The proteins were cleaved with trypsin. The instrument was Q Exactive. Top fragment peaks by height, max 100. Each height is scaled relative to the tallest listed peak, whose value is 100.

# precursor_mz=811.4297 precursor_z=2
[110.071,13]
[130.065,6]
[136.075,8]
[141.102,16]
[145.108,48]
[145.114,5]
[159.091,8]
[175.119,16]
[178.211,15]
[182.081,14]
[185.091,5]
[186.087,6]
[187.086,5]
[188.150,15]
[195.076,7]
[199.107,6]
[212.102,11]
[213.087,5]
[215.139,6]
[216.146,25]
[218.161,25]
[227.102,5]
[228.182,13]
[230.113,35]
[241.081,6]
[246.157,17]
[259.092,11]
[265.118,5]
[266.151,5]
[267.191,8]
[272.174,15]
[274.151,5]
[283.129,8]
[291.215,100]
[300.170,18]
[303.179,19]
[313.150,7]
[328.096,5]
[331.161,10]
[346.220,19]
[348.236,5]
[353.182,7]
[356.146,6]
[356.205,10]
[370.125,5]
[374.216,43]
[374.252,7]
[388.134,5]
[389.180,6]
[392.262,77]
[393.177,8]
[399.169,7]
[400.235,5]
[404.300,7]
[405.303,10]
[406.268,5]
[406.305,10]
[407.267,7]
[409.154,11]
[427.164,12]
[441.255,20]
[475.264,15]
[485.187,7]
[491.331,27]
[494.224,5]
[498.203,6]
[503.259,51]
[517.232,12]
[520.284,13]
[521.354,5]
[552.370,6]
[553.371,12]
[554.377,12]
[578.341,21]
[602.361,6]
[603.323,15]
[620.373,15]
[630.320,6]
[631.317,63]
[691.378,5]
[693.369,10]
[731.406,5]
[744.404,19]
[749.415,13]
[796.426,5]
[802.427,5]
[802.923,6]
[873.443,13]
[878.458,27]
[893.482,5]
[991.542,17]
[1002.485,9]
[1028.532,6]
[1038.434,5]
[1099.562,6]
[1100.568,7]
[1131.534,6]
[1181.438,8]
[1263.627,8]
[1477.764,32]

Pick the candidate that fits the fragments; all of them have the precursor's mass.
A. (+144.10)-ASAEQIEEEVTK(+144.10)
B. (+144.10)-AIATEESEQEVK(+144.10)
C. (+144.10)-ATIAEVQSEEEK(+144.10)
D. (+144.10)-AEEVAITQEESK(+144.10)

Selected: A, (+144.10)-ASAEQIEEEVTK(+144.10).

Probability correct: 99%
Annotated peaks: 145.108: whole tag, 188.150: a1, 216.146: b1, 241.081: int EE-H2O, 259.092: int EE, 291.215: y1, 303.179: b2, 346.220: a3, 356.205: b3-H2O, 370.125: int EEE-H2O, 374.216: b3, 374.252: y2-H2O, 388.134: int EEE, 392.262: y2, 475.264: a4, 491.331: y3, 503.259: b4, 602.361: y4-H2O, 603.323: a5, 620.373: y4, 631.317: b5, 731.406: y5-H2O, 744.404: b6, 749.415: y5, 802.427: precursor-H2O^2, 802.923: precursor-NH3^2, 873.443: b7, 878.458: y6, 991.542: y7, 1002.485: b8, 1131.534: b9